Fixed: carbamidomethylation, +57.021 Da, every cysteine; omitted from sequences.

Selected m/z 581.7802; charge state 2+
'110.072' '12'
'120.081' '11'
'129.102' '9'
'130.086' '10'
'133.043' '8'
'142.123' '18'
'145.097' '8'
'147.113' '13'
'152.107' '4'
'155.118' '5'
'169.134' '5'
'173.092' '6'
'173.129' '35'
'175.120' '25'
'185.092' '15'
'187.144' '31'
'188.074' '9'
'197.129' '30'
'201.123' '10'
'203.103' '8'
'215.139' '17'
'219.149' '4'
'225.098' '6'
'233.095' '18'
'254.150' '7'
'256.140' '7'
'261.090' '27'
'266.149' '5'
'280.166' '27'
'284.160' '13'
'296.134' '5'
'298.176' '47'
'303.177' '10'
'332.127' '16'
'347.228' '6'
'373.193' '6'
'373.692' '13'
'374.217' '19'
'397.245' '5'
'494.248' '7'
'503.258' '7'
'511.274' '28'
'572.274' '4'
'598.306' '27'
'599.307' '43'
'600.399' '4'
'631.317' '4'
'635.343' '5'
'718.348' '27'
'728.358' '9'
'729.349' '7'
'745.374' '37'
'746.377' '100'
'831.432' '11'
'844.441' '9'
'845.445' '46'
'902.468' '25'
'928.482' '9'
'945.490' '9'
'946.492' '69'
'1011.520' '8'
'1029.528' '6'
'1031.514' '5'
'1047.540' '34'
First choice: MEALSQAQER
ID confidence: 99%
Chemical formula: C46H79N15O18S
Precursor error: +0.9 ppm
Matched intensity: 16%
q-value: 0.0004
Fragment ions:
'110.072' '12' unknown
'120.081' '11' unknown
'129.102' '9' unknown
'130.086' '10' unknown
'133.043' '8' unknown
'142.123' '18' unknown
'145.097' '8' unknown
'147.113' '13' unknown
'152.107' '4' unknown
'155.118' '5' unknown
'169.134' '5' unknown
'173.092' '6' unknown
'173.129' '35' unknown
'175.120' '25' y1
'185.092' '15' unknown
'187.144' '31' unknown
'188.074' '9' unknown
'197.129' '30' unknown
'201.123' '10' unknown
'203.103' '8' unknown
'215.139' '17' unknown
'219.149' '4' unknown
'225.098' '6' unknown
'233.095' '18' a2
'254.150' '7' unknown
'256.140' '7' unknown
'261.090' '27' b2
'266.149' '5' unknown
'280.166' '27' unknown
'284.160' '13' unknown
'296.134' '5' unknown
'298.176' '47' unknown
'303.177' '10' unknown
'332.127' '16' b3
'347.228' '6' unknown
'373.193' '6' unknown
'373.692' '13' unknown
'374.217' '19' unknown
'397.245' '5' unknown
'494.248' '7' unknown
'503.258' '7' y4
'511.274' '28' unknown
'572.274' '4' unknown
'598.306' '27' unknown
'599.307' '43' unknown
'600.399' '4' unknown
'631.317' '4' y5
'635.343' '5' unknown
'718.348' '27' y6
'728.358' '9' unknown
'729.349' '7' unknown
'745.374' '37' unknown
'746.377' '100' unknown
'831.432' '11' y7
'844.441' '9' unknown
'845.445' '46' unknown
'902.468' '25' y8
'928.482' '9' unknown
'945.490' '9' unknown
'946.492' '69' unknown
'1011.520' '8' unknown
'1029.528' '6' unknown
'1031.514' '5' y9
'1047.540' '34' unknown

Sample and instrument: Species listed for the study: Spodoptera frugiperda and Trichoplusia ni. Experimental condition: strain: Sf21; material: cells; extract: tryptic peptides, high pH reversed-phase prefractionated; method: MaxQuant Andromeda peak list, HCD FTMS. The digesting enzyme was trypsin. Fragments with a clear isotope pattern were recalculated as singly charged ions.